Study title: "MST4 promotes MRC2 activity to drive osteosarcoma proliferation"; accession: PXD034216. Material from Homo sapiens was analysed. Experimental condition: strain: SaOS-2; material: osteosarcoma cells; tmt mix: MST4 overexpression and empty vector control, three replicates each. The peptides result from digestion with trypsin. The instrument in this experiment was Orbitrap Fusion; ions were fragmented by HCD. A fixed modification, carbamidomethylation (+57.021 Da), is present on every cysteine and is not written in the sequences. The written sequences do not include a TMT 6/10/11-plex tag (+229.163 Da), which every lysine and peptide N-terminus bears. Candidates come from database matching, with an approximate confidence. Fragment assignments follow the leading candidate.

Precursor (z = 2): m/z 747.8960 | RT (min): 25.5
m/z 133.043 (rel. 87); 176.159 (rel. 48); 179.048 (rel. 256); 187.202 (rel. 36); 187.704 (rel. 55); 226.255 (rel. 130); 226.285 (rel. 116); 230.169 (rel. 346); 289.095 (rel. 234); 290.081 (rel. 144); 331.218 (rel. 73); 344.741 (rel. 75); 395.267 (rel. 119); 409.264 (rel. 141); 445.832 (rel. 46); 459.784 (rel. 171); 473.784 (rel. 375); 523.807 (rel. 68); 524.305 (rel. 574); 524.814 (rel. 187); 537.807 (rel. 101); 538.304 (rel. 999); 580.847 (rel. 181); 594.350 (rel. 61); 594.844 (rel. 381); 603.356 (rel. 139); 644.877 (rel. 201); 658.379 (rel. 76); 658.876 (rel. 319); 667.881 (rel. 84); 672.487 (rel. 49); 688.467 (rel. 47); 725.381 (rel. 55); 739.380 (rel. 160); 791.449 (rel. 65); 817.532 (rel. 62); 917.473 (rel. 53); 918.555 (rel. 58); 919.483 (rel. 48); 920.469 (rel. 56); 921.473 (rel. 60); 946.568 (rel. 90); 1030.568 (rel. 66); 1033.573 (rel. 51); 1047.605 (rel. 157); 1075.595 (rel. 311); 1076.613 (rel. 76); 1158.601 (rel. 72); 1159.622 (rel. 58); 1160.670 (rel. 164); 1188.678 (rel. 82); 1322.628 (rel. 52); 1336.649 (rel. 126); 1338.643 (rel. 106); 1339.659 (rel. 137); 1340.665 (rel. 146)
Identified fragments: 179.048 [y_1 +C] | 331.218 [b_1 +T] | 688.467 [b_2 +K] | 946.568 [b_4 +EE] | 473.784 [b_4^2] | 1075.595 [b_5 +E] | 538.304 [b_5^2] | 1188.678 [b_6 +L] | 594.844 [b_6^2] | 658.876 [b_7^2 +Q] | 289.095 [y_2-H2O] | 290.081 [y_2-NH3] | 1047.605 [a_5] | 739.380 [precursor-NH3^2] | 133.043 [C(cam) immonium] | 230.169 [intact tag]
Candidates, best first:
1. TKEEELQC [99%]
Formula: C57[13C]8H109N13[15N]2O22S
Monoisotopic mass: 1493.7801 Da
Explained intensity: 49%
Bond coverage: 6 of 7
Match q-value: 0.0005
Protein match: Tumor protein D53 (TPD52L1, Q16890)
Position in protein: 197-204
Taxon: Homo sapiens